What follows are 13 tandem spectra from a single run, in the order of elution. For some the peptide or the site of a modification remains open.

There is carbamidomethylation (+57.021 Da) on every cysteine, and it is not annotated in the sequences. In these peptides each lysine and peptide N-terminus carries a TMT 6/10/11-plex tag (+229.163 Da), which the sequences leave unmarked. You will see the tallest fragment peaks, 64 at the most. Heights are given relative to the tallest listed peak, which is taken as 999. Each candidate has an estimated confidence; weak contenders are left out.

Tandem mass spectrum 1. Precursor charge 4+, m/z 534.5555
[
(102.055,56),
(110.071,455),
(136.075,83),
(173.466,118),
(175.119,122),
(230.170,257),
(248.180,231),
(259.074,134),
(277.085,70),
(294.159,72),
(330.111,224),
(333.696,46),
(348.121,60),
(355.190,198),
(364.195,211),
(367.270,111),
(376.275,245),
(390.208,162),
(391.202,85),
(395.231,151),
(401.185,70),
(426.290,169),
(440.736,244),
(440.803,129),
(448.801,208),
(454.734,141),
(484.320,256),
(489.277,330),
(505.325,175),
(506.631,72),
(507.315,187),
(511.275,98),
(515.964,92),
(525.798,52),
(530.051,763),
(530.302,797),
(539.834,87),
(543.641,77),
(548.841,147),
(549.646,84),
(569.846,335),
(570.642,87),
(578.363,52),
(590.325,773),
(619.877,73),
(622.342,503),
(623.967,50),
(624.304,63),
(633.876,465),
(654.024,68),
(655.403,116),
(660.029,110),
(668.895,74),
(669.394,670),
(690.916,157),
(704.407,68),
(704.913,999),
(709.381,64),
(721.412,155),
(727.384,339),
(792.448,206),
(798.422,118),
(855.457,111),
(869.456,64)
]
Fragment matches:
102.055: immonium E
110.071: immonium H
175.119: y1
230.170: intact tag
355.190: y6-H2O^2+
364.195: y6^2+
390.208: y3
391.202: y7-NH3^2+
426.290: b2
440.803: b4^2+
489.277: y4
505.325: b5^2+
515.964: b10^3+
530.051: precursor-H2O^4+
530.302: precursor-NH3^4+
549.646: b11^3+
569.846: b6^2+
570.642: y13^3+
590.325: y5
633.876: b7^2+
669.394: b8^2+
704.913: b9^2+
727.384: y6
798.422: y7
855.457: y13^2+
869.456: y8
Matches: {"PVPKEEQAAHTVSQR": "99%"}
Formula: C87[13C]8H157N25[15N]2O28
Error: +1.3 ppm
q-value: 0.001

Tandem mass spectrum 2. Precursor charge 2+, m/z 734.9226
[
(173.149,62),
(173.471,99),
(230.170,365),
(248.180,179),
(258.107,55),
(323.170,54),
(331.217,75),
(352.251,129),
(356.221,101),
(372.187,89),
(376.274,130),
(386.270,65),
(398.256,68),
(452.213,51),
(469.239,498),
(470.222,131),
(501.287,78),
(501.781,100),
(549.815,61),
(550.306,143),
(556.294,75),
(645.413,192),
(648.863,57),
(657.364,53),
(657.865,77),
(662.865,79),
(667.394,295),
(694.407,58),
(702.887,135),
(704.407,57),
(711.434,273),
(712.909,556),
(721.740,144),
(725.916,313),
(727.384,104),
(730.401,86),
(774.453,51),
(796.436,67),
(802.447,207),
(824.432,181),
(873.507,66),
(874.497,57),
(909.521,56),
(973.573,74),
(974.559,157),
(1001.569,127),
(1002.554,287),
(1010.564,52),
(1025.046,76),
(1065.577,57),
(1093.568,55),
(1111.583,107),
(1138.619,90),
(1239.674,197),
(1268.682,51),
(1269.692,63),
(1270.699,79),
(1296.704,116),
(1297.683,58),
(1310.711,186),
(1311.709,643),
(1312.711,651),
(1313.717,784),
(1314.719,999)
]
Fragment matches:
230.170: intact tag
331.217: b1
376.274: y1
645.413: y4
725.916: precursor-H2O^2+
796.436: y5
824.432: b5
909.521: y6
1010.564: y7
1065.577: a8
1093.568: b8
1138.619: y8
Matches: {"TQTLEPTAK with a sodium ion in place of a proton (+21.982 Da); the site is not settled": "40%", "none of these": "60%"}

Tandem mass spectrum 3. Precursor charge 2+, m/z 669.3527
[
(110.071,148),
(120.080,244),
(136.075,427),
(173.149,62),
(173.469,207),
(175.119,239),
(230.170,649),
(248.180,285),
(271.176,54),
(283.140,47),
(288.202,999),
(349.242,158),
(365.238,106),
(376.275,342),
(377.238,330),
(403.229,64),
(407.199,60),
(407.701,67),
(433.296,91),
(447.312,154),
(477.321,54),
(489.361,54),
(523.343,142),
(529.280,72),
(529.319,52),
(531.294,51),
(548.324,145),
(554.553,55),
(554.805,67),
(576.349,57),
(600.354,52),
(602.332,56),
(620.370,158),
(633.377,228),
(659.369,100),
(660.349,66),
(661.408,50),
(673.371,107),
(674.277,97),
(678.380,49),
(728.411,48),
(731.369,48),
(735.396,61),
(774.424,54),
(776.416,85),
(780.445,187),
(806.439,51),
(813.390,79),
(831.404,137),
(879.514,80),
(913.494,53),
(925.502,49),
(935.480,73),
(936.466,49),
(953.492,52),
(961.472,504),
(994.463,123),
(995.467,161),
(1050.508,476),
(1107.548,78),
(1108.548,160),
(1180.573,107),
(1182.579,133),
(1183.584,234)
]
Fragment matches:
120.080: immonium F
175.119: y1
230.170: intact tag
271.176: y2-NH3
283.140: int(PGQ)
288.202: y2
349.242: a1
377.238: b1
403.229: y3
659.369: b4
660.349: precursor-H2O^2+
674.277: int(PGQFEN[Deamidated])
806.439: b5
935.480: b6
961.472: y8
1050.508: b7
Matches: {"FPGQFEN[Deamidated]LR": "99%"}
Formula: C59[13C]4H93N14[15N]O17
Error: -5.2 ppm

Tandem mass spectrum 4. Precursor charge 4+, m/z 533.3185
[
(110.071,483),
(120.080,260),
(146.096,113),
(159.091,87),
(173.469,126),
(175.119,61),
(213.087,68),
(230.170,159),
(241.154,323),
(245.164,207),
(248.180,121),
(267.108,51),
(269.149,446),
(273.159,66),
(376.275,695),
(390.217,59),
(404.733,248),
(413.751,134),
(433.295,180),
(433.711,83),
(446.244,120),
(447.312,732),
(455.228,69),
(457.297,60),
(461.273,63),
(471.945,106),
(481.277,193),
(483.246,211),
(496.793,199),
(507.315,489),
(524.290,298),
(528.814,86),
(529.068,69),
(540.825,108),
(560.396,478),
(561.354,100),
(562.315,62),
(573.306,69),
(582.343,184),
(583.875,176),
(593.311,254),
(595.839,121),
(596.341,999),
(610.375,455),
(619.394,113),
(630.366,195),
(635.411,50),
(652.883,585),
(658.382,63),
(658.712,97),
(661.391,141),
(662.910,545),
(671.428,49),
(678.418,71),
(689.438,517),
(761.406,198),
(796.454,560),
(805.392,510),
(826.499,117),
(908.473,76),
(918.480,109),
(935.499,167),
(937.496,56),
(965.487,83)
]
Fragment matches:
120.080: immonium F
230.170: intact tag
376.275: y1
447.312: y2
528.814: precursor-H2O^4+
529.068: precursor-NH3^4+
596.341: y9^2+
652.883: y10^2+
671.428: y4-H2O
689.438: y4
796.454: y13^2+
826.499: b6
Matches: {"LPVTEGLAAFNVLQ[Deamidated]AK": "30%", "none of these": "70%"}

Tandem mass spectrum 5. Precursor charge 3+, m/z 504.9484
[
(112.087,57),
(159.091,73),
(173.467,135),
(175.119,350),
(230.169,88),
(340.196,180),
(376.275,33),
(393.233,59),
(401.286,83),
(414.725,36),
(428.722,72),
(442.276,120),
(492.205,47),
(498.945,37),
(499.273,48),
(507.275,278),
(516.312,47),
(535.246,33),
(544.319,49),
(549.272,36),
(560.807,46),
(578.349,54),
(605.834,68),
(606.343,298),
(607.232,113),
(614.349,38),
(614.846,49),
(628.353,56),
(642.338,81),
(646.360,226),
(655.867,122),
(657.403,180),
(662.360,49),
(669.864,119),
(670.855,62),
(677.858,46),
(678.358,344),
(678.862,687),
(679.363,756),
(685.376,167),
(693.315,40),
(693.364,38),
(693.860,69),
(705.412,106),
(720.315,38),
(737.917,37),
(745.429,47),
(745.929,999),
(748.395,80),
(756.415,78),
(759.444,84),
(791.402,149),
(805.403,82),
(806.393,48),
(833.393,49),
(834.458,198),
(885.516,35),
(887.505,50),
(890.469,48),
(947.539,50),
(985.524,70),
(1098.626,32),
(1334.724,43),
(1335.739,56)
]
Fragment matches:
112.087: immonium R-NH3
175.119: y1
230.169: intact tag
393.233: b1
498.945: precursor-H2O^3+
499.273: precursor-NH3^3+
507.275: b2
544.319: y4
560.807: y9^2+
578.349: a3
606.343: b3
657.403: y5
705.412: b4
791.402: y6-NH3
890.469: y7-NH3
Matches: {"YNVVEILQQR with a sodium ion in place of a proton (+21.982 Da) (unlocalised)": "90%"}

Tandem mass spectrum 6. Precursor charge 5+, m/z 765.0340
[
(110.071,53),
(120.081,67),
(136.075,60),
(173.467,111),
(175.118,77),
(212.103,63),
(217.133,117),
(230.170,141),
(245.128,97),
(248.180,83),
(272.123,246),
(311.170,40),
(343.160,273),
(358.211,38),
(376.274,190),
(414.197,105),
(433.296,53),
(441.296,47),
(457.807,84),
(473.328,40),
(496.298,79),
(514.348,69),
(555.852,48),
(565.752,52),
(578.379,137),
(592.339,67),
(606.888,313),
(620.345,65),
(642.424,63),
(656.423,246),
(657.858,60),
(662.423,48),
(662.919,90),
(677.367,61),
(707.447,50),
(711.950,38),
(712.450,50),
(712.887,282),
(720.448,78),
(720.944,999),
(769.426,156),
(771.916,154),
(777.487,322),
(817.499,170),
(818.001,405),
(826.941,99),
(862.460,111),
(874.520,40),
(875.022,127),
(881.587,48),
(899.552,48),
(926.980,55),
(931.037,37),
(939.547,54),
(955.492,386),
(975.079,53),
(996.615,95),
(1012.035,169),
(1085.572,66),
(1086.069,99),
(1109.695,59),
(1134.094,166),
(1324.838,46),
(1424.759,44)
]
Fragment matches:
110.071: immonium H
120.081: immonium F
175.118: y1
217.133: int(PF-CO)
230.170: intact tag
245.128: int(PF)
358.211: int(IPF)
414.197: int(QGVE)
457.807: b4^2+
496.298: y4
514.348: b5^2+
578.379: b6^2+
606.888: b7^2+
656.423: b8^2+
712.887: y10^2+
720.944: b9^2+
769.426: y11^2+
777.487: b10^2+
817.499: b11-NH3^2+
818.001: b11-NH3^2+ isotope
826.941: y12^2+
862.460: y13^2+
899.552: b12^2+
926.980: y14^2+
955.492: y15^2+
1012.035: y16^2+
1085.572: y17^2+
1086.069: y17^2+ isotope
1134.094: y18^2+
1424.759: y10
Matches: {"DKLVIQGVEIPFLGEADIPKETEDAIHR as its M+1 isotope": "99%"}
Formula: C164[13C]12H286N39[15N]3O51
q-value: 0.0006

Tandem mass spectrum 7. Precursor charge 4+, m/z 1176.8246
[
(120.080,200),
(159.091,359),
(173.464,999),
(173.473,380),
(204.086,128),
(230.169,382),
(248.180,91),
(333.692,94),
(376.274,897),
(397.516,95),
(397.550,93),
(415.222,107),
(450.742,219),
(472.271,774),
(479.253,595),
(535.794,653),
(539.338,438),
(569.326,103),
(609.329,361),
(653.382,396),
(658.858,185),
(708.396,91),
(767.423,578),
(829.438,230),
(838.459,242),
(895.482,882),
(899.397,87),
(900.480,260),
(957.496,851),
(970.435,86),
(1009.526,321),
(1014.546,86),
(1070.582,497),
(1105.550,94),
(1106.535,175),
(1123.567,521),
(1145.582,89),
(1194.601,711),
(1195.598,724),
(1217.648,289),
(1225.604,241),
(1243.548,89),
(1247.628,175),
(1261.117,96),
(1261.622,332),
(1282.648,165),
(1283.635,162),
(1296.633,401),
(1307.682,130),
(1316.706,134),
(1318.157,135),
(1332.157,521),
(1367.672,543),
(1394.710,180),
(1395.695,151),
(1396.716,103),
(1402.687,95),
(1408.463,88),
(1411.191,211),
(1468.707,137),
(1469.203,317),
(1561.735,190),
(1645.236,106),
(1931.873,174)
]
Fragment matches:
120.080: immonium F
159.091: immonium W
230.169: intact tag
376.274: y1
472.271: b3
539.338: y2
569.326: b4
653.382: y3
767.423: y4
829.438: b6
838.459: y5
895.482: y6
900.480: b7
957.496: b8
1009.526: y7
1070.582: b9
1106.535: y8-NH3
1123.567: y8
1145.582: b19^2+
1194.601: y9
1195.598: y9 isotope
1217.648: b10
1225.604: b20^2+
1261.117: b21^2+
1261.622: b21^2+ isotope
1296.633: b22^2+
1307.682: y10
1316.706: b11
1332.157: b23^2+
1367.672: b24^2+
1394.710: y11
1402.687: b25-NH3^2+
1411.191: b25^2+
1468.707: b26^2+
1469.203: b26^2+ isotope
1561.735: b28^2+
Matches: {"GANPPYAGIFVVYDLPDRDCAAAASN[Deamidated]GEWSIANNGANNYK as its M+2 isotope": "85%", "none of these": "15%"}
Formula: C202[13C]8H311N53[15N]2O66S

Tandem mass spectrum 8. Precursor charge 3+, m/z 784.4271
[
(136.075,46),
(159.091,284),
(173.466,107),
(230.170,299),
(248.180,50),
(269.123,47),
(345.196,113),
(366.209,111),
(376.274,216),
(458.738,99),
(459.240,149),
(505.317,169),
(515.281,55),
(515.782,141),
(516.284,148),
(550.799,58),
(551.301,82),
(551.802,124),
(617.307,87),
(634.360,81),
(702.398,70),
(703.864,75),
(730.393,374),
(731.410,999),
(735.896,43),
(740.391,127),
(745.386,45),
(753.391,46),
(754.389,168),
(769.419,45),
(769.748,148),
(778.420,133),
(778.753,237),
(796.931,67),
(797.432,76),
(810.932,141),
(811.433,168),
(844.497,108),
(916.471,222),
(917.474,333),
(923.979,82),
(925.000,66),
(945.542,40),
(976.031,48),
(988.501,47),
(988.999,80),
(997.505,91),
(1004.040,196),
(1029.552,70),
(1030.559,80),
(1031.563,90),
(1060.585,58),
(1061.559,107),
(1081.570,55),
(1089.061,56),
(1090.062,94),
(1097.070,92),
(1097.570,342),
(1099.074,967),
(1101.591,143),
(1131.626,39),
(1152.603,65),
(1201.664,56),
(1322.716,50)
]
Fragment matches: none
Matches: not identified

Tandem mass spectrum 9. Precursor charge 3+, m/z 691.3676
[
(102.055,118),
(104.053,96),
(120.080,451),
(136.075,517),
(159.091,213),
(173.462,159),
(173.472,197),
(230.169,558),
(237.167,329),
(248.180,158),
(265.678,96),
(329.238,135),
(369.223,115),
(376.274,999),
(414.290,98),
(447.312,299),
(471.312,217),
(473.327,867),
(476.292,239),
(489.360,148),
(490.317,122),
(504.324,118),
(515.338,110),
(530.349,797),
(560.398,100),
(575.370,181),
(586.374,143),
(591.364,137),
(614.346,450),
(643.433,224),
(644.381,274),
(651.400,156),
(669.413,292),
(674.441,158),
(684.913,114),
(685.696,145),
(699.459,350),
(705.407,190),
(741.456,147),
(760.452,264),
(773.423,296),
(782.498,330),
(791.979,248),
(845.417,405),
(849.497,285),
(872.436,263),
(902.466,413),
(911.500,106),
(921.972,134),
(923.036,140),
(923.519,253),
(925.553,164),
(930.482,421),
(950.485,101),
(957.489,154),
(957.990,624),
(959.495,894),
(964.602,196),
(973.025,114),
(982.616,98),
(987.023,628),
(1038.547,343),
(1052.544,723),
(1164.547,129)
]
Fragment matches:
102.055: immonium E
120.080: immonium F
230.169: intact tag
329.238: b1
376.274: y1
489.360: y2
560.398: y3
614.346: y9^2+
674.441: y4
685.696: precursor-NH3^3+
845.417: b6
872.436: y14^2+
Matches: {"VNSEADFEAAINALK plus a sodium ion in place of a proton (+21.982 Da), site not determined": "35%", "none of these": "65%"}

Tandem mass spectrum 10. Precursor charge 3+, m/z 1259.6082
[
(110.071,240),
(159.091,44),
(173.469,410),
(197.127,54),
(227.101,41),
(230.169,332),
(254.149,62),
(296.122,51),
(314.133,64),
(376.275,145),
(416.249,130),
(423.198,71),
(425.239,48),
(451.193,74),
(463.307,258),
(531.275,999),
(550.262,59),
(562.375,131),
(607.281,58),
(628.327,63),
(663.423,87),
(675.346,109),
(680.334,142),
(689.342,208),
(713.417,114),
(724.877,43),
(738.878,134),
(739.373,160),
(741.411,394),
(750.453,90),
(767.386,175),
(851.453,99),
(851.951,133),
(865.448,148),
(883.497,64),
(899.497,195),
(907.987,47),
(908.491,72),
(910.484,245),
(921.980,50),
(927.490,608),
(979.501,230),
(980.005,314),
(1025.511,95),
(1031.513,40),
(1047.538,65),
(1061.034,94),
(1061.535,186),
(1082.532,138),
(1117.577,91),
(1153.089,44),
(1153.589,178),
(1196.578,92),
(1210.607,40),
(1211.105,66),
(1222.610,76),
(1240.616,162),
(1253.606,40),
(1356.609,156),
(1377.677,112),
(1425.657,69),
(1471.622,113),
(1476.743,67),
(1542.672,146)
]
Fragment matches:
110.071: immonium H
159.091: immonium W
197.127: int(PV)
227.101: int(PE)
230.169: intact tag
254.149: int(VGP)
296.122: int(PES-H2O)
314.133: int(PES)
376.275: y1
416.249: b1
425.239: int(PVID)
451.193: int(PESH)
463.307: y2
531.275: b2
550.262: int(PESHV)
562.375: y3
607.281: int(PESHVG)
628.327: b3
663.423: y4
680.334: b9-H2O^2+
689.342: b9^2+
713.417: a4
738.878: b10^2+
741.411: b4
750.453: y5
767.386: b11^2+
865.448: b13^2+
899.497: a5
910.484: y6
921.980: b14^2+
927.490: b5
979.501: b15^2+
980.005: b15^2+ isotope
1025.511: y7
1061.034: b16^2+
1061.535: b16^2+ isotope
1082.532: y8
1117.577: b17^2+
1153.089: b18^2+
1153.589: b7
1196.578: y9
1210.607: b19^2+
1211.105: b19^2+ isotope
1222.610: b8-H2O
1240.616: b8
1253.606: precursor-NH3^3+
1356.609: y10
1377.677: b9
1471.622: y11
1476.743: b10
1542.672: y12
Matches: {"WDPIWPESHVGPVIDYLADCNGDCSTVSK as its M+1 isotope": "99%"}
Formula: C162[13C]8H253N39[15N]2O52S2
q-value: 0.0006

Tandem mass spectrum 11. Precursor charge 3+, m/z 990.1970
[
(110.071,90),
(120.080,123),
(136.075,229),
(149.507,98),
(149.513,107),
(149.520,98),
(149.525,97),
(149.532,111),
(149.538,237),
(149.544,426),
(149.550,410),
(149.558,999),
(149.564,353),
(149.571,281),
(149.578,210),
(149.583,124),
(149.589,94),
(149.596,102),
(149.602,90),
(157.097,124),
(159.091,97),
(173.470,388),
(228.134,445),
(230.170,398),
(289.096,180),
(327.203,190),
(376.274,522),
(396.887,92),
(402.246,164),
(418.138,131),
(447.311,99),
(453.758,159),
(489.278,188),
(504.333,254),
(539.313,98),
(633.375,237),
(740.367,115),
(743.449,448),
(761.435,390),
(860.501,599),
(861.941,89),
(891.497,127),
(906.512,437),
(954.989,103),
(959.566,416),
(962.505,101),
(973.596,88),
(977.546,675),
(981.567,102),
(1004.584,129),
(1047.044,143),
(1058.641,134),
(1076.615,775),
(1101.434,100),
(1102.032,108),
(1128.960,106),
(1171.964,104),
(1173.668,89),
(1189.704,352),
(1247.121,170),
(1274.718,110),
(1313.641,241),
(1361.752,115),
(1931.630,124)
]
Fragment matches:
136.075: immonium Y
230.170: intact tag
327.203: int(VVQ)
376.274: y1
418.138: int(CQE)
504.333: y2
633.375: y3
743.449: b5
761.435: y4
860.501: y5
906.512: b6
959.566: y6
977.546: b7
1058.641: y7
1076.615: b8
1173.668: y8
1189.704: b9
1274.718: y9
1361.752: y10
Matches: {"ALESLYAVLCQESTDVVVQEQK as its M+1 isotope": "99%"}
Formula: C124[13C]8H217N29[15N]2O43S
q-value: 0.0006

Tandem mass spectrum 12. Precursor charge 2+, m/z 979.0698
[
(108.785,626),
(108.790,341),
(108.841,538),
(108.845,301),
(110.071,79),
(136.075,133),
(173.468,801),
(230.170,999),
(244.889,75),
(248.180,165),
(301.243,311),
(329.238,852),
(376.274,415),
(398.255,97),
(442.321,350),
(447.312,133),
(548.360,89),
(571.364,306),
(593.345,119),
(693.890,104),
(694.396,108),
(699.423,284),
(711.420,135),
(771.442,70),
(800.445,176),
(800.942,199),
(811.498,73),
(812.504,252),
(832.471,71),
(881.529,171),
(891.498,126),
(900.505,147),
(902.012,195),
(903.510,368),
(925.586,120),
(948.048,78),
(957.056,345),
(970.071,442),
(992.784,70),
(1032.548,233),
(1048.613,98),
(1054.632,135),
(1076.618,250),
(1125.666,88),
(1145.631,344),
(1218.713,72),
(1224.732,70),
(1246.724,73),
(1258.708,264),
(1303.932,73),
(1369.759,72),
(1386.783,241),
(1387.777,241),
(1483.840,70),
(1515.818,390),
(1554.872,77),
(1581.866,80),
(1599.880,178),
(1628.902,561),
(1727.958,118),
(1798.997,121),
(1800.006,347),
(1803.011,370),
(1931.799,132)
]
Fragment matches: none
Matches: no reliable match

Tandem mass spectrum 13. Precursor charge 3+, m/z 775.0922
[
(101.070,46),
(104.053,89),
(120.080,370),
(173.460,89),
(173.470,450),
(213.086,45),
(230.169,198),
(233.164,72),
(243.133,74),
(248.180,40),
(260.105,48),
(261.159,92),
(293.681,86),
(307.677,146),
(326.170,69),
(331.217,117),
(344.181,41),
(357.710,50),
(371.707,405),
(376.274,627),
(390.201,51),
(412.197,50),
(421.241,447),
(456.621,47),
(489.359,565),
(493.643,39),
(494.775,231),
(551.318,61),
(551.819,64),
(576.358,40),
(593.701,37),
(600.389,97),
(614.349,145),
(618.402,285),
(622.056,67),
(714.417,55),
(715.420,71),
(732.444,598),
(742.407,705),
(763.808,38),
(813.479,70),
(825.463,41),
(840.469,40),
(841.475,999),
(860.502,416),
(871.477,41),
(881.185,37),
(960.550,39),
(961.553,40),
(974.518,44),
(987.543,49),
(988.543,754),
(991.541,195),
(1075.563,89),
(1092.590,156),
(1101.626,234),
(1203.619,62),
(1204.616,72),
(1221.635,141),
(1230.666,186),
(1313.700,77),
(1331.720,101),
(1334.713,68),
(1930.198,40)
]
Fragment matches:
101.070: immonium Q
104.053: immonium M
120.080: immonium F
230.169: intact tag
233.164: int(FI-CO)
243.133: int(IE)
260.105: int(MQ)
261.159: int(FI)
326.170: int(IET-H2O)
331.217: b1
344.181: int(IET)
376.274: y1
390.201: int(FIE)
412.197: int(PWQ)
489.359: y2
600.389: y3-H2O
614.349: b3
618.402: y3
714.417: a4
715.420: y4-NH3
732.444: y4
742.407: b4
813.479: a5
841.475: b5
860.502: y5
960.550: a6
961.553: a6 isotope
974.518: y6-NH3
988.543: b6
991.541: y6
1075.563: y7-NH3
1092.590: y7
1101.626: b7
1203.619: y8-H2O
1204.616: y8-NH3
1221.635: y8
1230.666: b8
1313.700: b9-H2O
1331.720: b9
1334.713: y9
Matches: {"TPWQVFIETMQNELK as its M+1 isotope": "99%"}
Formula: C101[13C]8H170N22[15N]2O29S
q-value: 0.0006

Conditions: The sample material stems from Thermochaetoides thermophila. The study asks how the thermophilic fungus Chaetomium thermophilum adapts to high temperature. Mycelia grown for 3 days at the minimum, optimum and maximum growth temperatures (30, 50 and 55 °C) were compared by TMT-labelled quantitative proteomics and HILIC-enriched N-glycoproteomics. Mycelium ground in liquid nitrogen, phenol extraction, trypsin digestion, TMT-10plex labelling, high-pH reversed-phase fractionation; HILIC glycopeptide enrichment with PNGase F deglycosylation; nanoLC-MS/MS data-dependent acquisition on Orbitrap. Experimental condition: strain: CGMCC 3.17990; material: mycelium; medium: CCM medium; time: 3 days growth; temperature: 30, 50 and 55 °C mixed in one TMT set; fraction: 1. Cleaved with trypsin. Instrument and fragmentation method: Q Exactive Plus, HCD.